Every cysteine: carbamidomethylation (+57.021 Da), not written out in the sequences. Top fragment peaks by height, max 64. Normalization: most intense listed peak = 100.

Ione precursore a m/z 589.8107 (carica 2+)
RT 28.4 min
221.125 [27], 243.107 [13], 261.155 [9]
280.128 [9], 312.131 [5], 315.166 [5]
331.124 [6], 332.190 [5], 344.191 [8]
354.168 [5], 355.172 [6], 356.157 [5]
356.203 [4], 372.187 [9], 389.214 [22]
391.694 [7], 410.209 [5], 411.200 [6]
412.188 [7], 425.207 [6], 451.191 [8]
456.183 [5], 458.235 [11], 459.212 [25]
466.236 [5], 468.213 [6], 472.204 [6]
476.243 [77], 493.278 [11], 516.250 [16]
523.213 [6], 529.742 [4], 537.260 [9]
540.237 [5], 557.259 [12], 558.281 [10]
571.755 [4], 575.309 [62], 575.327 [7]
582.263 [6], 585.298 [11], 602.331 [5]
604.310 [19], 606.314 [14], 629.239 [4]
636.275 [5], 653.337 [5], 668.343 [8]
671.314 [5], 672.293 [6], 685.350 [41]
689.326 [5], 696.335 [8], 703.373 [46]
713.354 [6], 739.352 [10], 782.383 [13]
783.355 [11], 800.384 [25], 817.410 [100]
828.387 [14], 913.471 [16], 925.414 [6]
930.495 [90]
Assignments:
817.410,y8
930.495,y9
476.243,b4
575.309,y6
703.373,b6
685.350,y7-H2O
221.125,a2
800.384,y8-NH3
459.212,y5-NH3
389.214,y4
604.310,b5
913.471,y9-NH3
243.107,int. NQ
458.235,b4-H2O
558.281,y6-NH3
261.155,y2
372.187,y4-NH3
344.191,b3-H2O
315.166,y3-NH3
332.190,y3
Plausible peptides:
1) TFINQVSGANK | 0.99
Modifications: none; Matched intensity: 66%; Cleavages seen: 8 of 10; Source protein: C-type lectin domain-containing protein (A0A8C9ZFB4); Residues: 21-31; Observed mass: 1177.607 Da; Order not shown by the fragments: T1-F2, N10-K11

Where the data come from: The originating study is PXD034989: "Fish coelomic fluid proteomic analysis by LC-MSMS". The sample was digested using trypsin. Data were collected on timsTOF Pro.